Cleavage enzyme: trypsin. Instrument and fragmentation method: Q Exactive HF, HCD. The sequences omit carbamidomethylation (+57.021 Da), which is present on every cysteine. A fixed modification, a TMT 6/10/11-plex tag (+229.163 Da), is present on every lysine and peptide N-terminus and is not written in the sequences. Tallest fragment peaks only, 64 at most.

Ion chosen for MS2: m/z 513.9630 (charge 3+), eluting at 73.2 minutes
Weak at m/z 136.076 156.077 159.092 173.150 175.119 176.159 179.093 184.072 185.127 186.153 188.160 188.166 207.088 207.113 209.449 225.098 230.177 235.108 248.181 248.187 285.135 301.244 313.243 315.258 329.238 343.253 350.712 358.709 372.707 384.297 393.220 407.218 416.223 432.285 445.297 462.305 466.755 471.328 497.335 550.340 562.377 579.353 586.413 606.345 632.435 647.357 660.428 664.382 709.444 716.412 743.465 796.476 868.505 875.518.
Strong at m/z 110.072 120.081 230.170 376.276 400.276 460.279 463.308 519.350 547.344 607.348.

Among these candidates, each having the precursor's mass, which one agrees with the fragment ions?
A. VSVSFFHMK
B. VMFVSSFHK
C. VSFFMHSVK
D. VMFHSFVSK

D. Matched b and y ion counts: 2 for A, 4 for B, 3 for C and 10 for D.

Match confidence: firm, 99%
Fragment matches: 376.276 is y1 | 463.308 is y2 | 562.377 is y3 | 709.444 is y4 | 796.476 is y5 | 329.238 is b1 | 460.279 is b2 | 607.348 is b3 | 372.707 is b4^2 | 416.223 is b5^2 | 445.297 is y2-H2O | 407.218 is b5-H2O^2 | 301.244 is a1 | 432.285 is a2 | 579.353 is a3 | 207.088 is internal HS-H2O | 207.113 is internal SF-CO | 225.098 is internal HS | 235.108 is internal SF | 285.135 is internal FH | 110.072 is imm(H) | 120.081 is imm(F) | 230.170 is tag ion
Further peaks fit a co-eluting peptide: LGFITNNSSK [z=3] - 400.276 is b2 | 547.344 is b3 | 550.340 is y3 | 660.428 is b4 | 664.382 is y4 | 875.518 is b6